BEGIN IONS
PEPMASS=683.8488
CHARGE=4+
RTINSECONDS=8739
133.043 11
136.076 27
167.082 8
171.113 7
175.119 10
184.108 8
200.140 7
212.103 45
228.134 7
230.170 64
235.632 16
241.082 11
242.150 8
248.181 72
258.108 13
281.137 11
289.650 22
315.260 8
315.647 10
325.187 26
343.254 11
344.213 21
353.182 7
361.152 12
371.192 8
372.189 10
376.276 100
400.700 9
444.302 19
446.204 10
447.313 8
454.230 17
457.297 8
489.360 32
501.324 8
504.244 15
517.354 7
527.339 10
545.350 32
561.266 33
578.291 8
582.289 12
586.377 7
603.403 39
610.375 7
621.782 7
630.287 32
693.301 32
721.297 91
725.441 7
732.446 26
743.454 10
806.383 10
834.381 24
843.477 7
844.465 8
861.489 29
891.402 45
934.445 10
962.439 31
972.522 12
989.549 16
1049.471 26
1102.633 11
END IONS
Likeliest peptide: (tmt)-NC(cam)GC(cam)LGASPNLEQLQEENLK(tmt)
Certainty: 99%
Modifications: a TMT 6/10/11-plex tag on the N-terminus, carbamidomethylation on C2, carbamidomethylation on C4 and a TMT 6/10/11-plex tag on K20
Theoretical neutral mass: 2731.3675 Da
Share of listed intensity explained: 68%
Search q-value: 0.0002
Organism: Homo sapiens
Neutral mass: 2731.366 Da
Order not shown by the fragments: P9-Q13
Annotation: 376.28 -> y1; 721.30 -> b4; 230.17 -> cleaved tag; 212.10 -> internal PN; 891.40 -> b6; 603.40 -> y3; 561.27 -> b3; 489.36 -> y2; 693.30 -> a4; 962.44 -> b7; 861.49 -> y5; 732.45 -> y4; 325.19 -> internal PNL; 1049.47 -> b8; 834.38 -> b5; 344.21 -> b1; 454.23 -> internal PNLE; 989.55 -> y6; 504.24 -> b2; 258.11 -> internal EQ; 582.29 -> internal PNLEQ; 972.52 -> y6-NH3; 1102.63 -> y7; 133.04 -> Imm-C(cam); 934.45 -> a7; 806.38 -> a5; 371.19 -> internal LEQ; 844.47 -> y5-NH3; 242.15 -> internal QL; 184.11 -> internal PN-CO; 171.11 -> internal LG; 200.14 -> internal NL-CO; 353.18 -> internal LEQ-H2O; 586.38 -> y3-NH3; 228.13 -> internal NL; 843.48 -> y5-H2O

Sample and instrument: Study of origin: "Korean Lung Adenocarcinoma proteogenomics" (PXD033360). Sample origin: Homo sapiens. Protease for the digest: trypsin. Acquired on Q Exactive with HCD.